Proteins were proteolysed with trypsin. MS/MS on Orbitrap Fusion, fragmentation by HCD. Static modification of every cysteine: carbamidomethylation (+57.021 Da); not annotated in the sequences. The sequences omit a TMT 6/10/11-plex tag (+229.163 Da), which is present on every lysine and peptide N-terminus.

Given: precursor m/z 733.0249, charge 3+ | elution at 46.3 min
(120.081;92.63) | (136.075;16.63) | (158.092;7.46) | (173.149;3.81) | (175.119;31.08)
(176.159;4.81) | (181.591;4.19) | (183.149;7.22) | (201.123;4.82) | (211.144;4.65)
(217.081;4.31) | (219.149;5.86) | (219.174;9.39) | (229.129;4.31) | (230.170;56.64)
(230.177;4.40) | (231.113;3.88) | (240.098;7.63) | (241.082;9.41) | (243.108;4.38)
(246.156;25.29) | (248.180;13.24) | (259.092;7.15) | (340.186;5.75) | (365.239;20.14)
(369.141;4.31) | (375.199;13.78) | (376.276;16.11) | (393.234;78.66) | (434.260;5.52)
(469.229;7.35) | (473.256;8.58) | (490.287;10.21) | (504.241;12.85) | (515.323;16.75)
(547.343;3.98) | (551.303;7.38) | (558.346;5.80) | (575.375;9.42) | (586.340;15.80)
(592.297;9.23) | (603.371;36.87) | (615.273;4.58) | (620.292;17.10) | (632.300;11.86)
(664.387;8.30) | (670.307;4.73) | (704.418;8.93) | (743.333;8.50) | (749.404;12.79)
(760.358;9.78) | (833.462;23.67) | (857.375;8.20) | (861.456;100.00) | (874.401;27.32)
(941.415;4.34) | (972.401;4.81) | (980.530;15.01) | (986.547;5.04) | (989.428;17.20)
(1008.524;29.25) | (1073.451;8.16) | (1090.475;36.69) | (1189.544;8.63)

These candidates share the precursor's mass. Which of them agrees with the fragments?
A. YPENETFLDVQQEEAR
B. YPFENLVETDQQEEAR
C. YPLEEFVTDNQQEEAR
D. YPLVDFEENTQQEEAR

Option C. Counting the matched b and y ions gives 8 for A, 8 for B, 15 for C and 9 for D.

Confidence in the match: 99%
Fragment assignments: 861.456 is b5+, 120.081 is imm F, 393.234 is b1+, 230.170 is intact tag, 603.371 is b3+, 1090.475 is y9+, 175.119 is y1+, 1008.524 is b6+, 874.401 is y7+, 246.156 is y2+, 833.462 is a5+, 365.239 is a1+, 989.428 is y8+, 136.075 is imm Y, 980.530 is a6+, 375.199 is y3+, 504.241 is y4+, 632.300 is y5+, 490.287 is b2+, 760.358 is y6+, 575.375 is a3+, 241.082 is int EE-H2O, 1189.544 is y10+, 743.333 is y6-NH3+, 857.375 is y7-NH3+, 1073.451 is y9-NH3+, 158.092 is y1-NH3+, 469.229 is int PLEE, 183.149 is int PL-CO, 259.092 is int EE, 340.186 is int PLE, 201.123 is int VT, 972.401 is y8-NH3+, 211.144 is int PL, 615.273 is y5-NH3+, 243.108 is int NQ, 217.081 is int TD, 229.129 is y2-NH3+